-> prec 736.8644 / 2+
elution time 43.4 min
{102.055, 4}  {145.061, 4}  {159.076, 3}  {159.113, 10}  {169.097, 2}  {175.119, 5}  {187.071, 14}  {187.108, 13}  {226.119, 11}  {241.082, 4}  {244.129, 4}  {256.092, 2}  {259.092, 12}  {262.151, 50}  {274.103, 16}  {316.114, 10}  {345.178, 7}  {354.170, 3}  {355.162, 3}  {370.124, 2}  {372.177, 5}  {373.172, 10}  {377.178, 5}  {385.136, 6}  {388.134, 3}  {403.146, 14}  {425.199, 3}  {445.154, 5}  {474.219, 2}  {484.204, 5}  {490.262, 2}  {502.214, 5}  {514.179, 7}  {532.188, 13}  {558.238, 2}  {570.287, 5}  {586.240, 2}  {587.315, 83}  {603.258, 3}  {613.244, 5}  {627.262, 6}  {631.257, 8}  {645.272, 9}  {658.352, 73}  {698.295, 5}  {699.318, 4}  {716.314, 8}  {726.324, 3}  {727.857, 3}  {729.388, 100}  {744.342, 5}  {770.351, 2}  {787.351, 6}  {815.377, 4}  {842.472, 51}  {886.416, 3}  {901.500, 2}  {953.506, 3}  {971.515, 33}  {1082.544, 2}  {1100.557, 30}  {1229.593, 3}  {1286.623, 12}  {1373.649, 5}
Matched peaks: 175.12 y1 | 262.15 y2 | 377.18 y3 | 490.26 y4 | 587.32 y5 | 658.35 y6 | 729.39 y7 | 842.47 y8 | 971.52 y9 | 1100.56 y10 | 1229.59 y11 | 1286.62 y12 | 1373.65 y13 | 187.11 b2 | 244.13 b3 | 373.17 b4 | 502.21 b5 | 631.26 b6 | 744.34 b7 | 815.38 b8 | 886.42 b9 | 570.29 y5-NH3 | 953.51 y9-H2O | 1082.54 y10-H2O | 169.10 b2-H2O | 226.12 b3-H2O | 355.16 b4-H2O | 484.20 b5-H2O | 613.24 b6-H2O | 726.32 b7-H2O | 159.11 a2 | 345.18 a4 | 474.22 a5 | 603.26 a6 | 727.86 precursor-H2O++ | 145.06 internal-SG | 159.08 internal-GE-CO | 187.07 internal-GE | 241.08 internal-EE-H2O | 256.09 internal-SGE-H2O | 259.09 internal-EE | 274.10 internal-SGE | 316.11 internal-GEE | 370.12 internal-EEE-H2O | 372.18 internal-EEL | 388.13 internal-EEE | 403.15 internal-SGEE | 445.15 internal-GEEE | 102.06 immonium E
Match: VSGEEELAAPLDSR, probability 99%
Modified residues: none
Theoretical neutral mass: 1471.7155 Da
Explained intensity: 90%
Cleavages seen: 13 of 13
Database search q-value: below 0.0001
Protein match: Chromosomal replication initiator protein DnaA (dnaA, A1B5X3)
Location: 98-111

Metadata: organism=Paracoccus denitrificans SD1. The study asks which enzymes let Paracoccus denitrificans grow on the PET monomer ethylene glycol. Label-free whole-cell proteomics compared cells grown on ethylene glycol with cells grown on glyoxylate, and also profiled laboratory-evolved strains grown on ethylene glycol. Sample details: material: cells. Cleavage enzyme: trypsin. Acquisition: HCD on Orbitrap Exploris 480.